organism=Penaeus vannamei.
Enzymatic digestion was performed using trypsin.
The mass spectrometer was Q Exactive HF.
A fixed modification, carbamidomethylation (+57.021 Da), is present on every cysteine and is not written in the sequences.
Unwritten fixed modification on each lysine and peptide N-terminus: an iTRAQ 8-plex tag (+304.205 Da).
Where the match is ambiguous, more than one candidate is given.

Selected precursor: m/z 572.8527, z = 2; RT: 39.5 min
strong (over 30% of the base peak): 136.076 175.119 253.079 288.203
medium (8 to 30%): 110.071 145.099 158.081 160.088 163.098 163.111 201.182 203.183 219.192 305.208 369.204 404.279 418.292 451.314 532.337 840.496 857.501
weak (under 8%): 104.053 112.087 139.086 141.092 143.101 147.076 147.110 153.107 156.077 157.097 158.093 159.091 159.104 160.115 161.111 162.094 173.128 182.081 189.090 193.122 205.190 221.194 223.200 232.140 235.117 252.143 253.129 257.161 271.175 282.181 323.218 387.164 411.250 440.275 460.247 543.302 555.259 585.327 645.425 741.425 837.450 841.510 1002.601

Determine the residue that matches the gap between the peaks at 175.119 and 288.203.
It works out to 113.084, which fits leucine or isoleucine (L/I) (residue mass 113.084).

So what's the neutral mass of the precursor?
Subtract 1.00728 from the m/z and multiply the result by 2: 1143.691 Da.

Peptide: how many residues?
Number of residues: 7.

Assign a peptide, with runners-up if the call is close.
1. VQLPDLR (prob. 0.90)

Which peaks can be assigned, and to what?
- 112.087: imm R-NH3
- 158.093: y1-NH3
- 175.119: y1
- 271.175: y2-NH3
- 288.203: y2
- 404.279: b1
- 532.337: b2
- 645.425: b3
- 741.425: y6
- 857.501: b5

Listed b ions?
b1, b2, b3 and b5.

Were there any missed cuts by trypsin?
No.